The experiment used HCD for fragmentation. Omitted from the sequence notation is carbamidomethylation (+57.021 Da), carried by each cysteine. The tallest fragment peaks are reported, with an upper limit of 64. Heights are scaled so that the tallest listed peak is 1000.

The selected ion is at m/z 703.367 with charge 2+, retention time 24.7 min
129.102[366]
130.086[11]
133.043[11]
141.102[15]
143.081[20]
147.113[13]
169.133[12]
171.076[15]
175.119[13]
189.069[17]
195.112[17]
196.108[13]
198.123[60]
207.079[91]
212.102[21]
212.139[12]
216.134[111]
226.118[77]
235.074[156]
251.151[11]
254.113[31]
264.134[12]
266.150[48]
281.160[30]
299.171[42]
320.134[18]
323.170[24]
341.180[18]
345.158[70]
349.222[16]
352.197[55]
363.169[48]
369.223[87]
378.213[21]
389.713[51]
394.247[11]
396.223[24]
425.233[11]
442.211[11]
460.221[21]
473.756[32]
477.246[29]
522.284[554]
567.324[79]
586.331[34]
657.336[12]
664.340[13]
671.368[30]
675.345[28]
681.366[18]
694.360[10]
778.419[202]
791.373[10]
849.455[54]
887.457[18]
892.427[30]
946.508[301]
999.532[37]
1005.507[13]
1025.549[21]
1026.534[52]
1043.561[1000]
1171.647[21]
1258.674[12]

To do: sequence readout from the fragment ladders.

With m/z 703.367 and charge 2+, the precursor has a neutral mass of 1404.719 Da.

y ions read from the C-terminal end; the starting point is water plus a proton (19.018):
y1 175.119: +156.101 = R
y3 369.223: +194.104 = maybe P + P
y5 567.324: +198.101 = a gap (could be P + T, in either order)
y6 681.366: +114.042 = N
y7 778.419: +97.053 = P
y8 849.455: +71.036 = A
y9 946.508: +97.053 = P
y10 1043.561: +97.053 = P
y11 1171.647: +128.086 = K
From the last y ion to the whole peptide (MH+): 234.08 = a gap (could be M(+15.99) + S, in either order)

Take a proton (1.007) as the start and read the b series from the N-terminus:
b2 235.074: +234.067 = a gap (could be M(+15.99) + S, in either order)
b3 363.169: +128.095 = K
b4 460.221: +97.052 = P

These singly charged ions give only part of the sequence: (234.067 Da)KPPAPN(198.101 Da)(194.104 Da)R.

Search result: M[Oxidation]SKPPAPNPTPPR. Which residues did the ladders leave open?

Gap 234.067 -> M[Oxidation]S (234.067)
Gap 198.101 -> PT (198.100)
Gap 194.104 -> PP (194.106)
Whole peptide: calculated 1404.718 Da, measured 1404.719.

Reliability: high, 99%
Labelled peaks:
171.076	b2-CH4SO
175.119	y1
195.112	PP internal
198.123	SK-H2O internal
207.079	a2
212.102	PN internal
216.134	SK internal
235.074	b2
266.150	PPA internal
299.171	b3-CH4SO
345.158	b3-H2O
352.197	y3-NH3
363.169	b3
369.223	y3
389.713	y7(2+)
394.247	KPPA internal
396.223	b4-CH4SO
425.233	y8(2+)
442.211	b4-H2O
460.221	b4
473.756	y9(2+)
477.246	PPAPN internal
522.284	y10(2+)
567.324	y5
586.331	y11(2+)
664.340	y6-NH3
671.368	precursor-CH4SO(2+)
681.366	y6
694.360	precursor-H2O(2+)
778.419	y7
849.455	y8
946.508	y9
1025.549	y10-H2O
1026.534	y10-NH3
1043.561	y10
1171.647	y11